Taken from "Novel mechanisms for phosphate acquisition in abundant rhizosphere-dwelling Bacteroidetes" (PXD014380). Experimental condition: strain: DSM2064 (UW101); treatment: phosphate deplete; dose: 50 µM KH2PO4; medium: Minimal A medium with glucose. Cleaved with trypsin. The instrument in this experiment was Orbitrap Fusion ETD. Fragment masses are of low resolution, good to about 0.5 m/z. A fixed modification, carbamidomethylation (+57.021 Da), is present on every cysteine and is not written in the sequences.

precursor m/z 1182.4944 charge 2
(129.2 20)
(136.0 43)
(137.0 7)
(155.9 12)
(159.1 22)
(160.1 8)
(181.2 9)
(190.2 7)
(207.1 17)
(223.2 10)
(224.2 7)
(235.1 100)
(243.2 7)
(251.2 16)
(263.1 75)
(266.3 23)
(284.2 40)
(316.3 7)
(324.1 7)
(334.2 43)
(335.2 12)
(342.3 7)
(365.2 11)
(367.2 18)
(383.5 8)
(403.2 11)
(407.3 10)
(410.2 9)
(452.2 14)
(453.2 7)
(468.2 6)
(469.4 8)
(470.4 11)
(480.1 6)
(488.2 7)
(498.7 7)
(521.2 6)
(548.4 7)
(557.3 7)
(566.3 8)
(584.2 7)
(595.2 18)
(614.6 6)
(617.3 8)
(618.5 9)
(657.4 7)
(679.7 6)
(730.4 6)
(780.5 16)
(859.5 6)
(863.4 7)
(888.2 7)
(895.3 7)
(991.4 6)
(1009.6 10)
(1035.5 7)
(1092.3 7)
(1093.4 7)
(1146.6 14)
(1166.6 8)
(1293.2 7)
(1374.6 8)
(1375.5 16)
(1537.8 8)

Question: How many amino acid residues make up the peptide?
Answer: It contains 18 residues.

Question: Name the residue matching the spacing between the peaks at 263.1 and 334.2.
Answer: That is a gap of 71.1, so it matches alanine (A) (residue mass 71.0).

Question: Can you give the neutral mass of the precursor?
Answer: Using (m/z − 1.00728) × 2, the mass is 2362.974 Da.

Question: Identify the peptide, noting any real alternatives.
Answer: DFAYSYNEPMHNDYFWHK
Match probability: 99%

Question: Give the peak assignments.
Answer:
y2	284.2
y3	470.4
y4	617.3
y5	780.5
y6	895.3
y7	1009.6
y8	1146.6
y10	1374.6
b2	263.1
b3	334.2
b5	584.2
y1-H2O	129.2
y2-H2O	266.3
y3-H2O	452.2
y7-H2O	991.4
b3-H2O	316.3
b5-H2O	566.3
a2	235.1
a4	469.4
Y immonium	136.0
W immonium	159.1